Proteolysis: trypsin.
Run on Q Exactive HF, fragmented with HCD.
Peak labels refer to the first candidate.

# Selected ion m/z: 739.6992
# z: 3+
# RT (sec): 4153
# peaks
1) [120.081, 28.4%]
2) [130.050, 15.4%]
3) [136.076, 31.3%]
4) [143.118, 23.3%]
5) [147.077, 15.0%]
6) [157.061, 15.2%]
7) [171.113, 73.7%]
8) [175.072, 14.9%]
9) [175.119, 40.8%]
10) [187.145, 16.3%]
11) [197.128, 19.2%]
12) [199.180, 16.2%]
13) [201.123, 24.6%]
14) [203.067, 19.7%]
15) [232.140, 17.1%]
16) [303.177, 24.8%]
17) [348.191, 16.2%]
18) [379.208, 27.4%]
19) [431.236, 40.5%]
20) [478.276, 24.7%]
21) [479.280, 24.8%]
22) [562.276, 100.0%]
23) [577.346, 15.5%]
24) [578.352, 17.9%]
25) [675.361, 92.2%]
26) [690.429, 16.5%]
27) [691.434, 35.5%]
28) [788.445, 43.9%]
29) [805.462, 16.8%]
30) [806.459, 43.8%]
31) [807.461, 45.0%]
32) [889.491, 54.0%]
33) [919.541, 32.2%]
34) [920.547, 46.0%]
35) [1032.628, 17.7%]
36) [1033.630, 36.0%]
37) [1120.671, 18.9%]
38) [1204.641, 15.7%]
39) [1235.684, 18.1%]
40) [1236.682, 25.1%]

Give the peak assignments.
562.276 -> y4, 675.361 -> y5, 889.491 -> y7, 788.445 -> y6, 175.119 -> y1, 431.236 -> y3, 136.076 -> immonium Y, 303.177 -> y2, 203.067 -> b2, 348.191 -> int. YLA, 1204.641 -> y10, 175.072 -> a2

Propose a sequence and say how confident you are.
SDNSYYLAVSDLTLLMQQR
ID confidence: 0.99

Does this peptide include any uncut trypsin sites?
None present.

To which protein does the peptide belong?
Cytochrome P450 4B1 (Cyp4b1, Q64462), residues 207 to 225.

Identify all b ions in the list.
b2.

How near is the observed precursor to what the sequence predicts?
We calculate m/z 739.7001, so the error is -1.2 ppm.